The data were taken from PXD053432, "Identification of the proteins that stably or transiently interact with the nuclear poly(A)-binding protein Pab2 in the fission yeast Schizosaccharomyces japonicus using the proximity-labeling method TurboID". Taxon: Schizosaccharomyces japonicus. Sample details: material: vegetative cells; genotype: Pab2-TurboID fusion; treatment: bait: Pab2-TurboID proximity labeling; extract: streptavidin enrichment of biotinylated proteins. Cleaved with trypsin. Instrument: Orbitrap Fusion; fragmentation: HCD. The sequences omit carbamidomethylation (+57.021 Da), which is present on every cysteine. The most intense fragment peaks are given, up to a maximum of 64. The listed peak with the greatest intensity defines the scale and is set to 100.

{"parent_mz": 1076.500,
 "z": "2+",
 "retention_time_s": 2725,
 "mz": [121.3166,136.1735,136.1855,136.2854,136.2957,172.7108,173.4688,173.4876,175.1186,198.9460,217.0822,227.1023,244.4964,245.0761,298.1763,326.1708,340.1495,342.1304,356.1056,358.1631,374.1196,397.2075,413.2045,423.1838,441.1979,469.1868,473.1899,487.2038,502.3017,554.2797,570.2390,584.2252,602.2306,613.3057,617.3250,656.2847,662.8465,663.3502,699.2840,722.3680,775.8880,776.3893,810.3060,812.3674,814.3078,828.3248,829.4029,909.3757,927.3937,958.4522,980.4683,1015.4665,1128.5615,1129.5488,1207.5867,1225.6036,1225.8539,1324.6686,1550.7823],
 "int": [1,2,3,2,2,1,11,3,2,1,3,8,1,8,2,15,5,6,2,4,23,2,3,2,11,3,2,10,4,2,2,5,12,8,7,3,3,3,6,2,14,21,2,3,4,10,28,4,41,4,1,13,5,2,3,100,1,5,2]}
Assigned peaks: y1 +R (175.1186), y4 +EVV (502.3017), y5 +D (617.3250), y7 +PD (829.4029), y8 +E (958.4522), y9 +G (1015.4665), y10 +L (1128.5615), y11 +P (1225.6036), y11++ (613.3057), y12 +V (1324.6686), y12++ (662.8465), y14 +PE (1550.7823), y14++ (775.8880), b2 +DE (245.0761), b3 +E (374.1196), b4 +L (487.2038), b5 +D (602.2306), b6 +P (699.2840), b7 +E (828.3248), b8 +V (927.3937), y11-H2O (1207.5867), b3-H2O (356.1056), b4-H2O (469.1868), b5-H2O (584.2252), b7-H2O (810.3060), b8-H2O (909.3757), a2 (217.0822), internal-PE (227.1023), internal-LDP (326.1708), internal-ELD-H2O (340.1495), internal-DPE (342.1304), internal-ELD (358.1631), internal-PLGE (397.2075), internal-DPEV (441.1979), y12++ M+1 (663.3502), y14++ M+1 (776.3893)
Candidate: DEELDPEVPLGEPDDEVVR, almost certain, 99%
Matched intensity: 87%
Cleavages seen: 14 of 18
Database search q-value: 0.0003
Taxon: Schizosaccharomyces japonicus
Neutral mass: 2150.985 Da
Stretches of unproven order: D1-E2, P13-D14, E16-V18